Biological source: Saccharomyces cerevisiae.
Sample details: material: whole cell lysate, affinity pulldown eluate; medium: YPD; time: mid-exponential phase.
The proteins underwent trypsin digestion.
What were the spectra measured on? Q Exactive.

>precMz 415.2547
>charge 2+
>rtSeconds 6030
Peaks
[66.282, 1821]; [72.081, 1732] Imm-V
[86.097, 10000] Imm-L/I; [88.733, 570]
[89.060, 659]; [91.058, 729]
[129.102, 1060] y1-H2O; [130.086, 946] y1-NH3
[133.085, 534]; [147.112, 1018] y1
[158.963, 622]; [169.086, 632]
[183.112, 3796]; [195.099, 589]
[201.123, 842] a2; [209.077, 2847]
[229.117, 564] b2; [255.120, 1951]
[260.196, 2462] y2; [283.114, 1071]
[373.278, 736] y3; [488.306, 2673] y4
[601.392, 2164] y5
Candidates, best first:
- EVIDILK [0.30]
- EVLDILK [0.30]
- EVLDLLK [0.30]
These differ only by I and L, which have the same mass.